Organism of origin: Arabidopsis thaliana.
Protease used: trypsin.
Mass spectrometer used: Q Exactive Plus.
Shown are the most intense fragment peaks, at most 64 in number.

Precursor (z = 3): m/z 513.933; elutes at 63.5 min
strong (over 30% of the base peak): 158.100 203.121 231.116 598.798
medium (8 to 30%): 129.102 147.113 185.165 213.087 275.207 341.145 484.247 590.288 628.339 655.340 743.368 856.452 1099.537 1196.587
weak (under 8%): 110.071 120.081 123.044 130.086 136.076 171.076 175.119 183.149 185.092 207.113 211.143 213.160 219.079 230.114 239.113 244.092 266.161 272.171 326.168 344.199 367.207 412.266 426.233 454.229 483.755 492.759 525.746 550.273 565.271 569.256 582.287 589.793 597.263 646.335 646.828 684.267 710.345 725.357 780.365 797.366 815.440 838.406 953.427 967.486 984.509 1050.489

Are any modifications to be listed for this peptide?
Modifications to report: none.

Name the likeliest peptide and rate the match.
MVLPDQIDDTHKK
Match confidence: 99%

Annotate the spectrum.
147.11 → y1
275.21 → y2
412.27 → y3
628.34 → y5
743.37 → y6
856.45 → y7
984.51 → y8
492.76 → y8²⁺
1099.54 → y9
550.27 → y9²⁺
1196.59 → y10
598.80 → y10²⁺
655.34 → y11²⁺
231.12 → b2
344.20 → b3
129.10 → y1-H2O
130.09 → y1-NH3
725.36 → y6-H2O
967.49 → y8-NH3
483.76 → y8-H2O²⁺
484.25 → y8-NH3²⁺
589.79 → y10-H2O²⁺
590.29 → y10-NH3²⁺
646.34 → y11-H2O²⁺
646.83 → y11-NH3²⁺
203.12 → a2
183.15 → int(LP-CO)
185.09 → int(PD-CO)
185.17 → int(VL-CO)
211.14 → int(LP)
213.09 → int(PD)
213.16 → int(VL)
239.11 → int(TH)
244.09 → int(DQ)
266.16 → int(HK)
326.17 → int(LPD)
341.15 → int(PDQ)
367.21 → int(THK)
454.23 → int(LPDQ)
569.26 → int(PDQID)
110.07 → immonium H

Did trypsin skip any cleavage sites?
No cut occurred after K12, so the count is 1.

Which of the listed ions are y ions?
y1, y2, y3, y5, y6, y7, y8, y9, y10 and y11.

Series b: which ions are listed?
b2 and b3.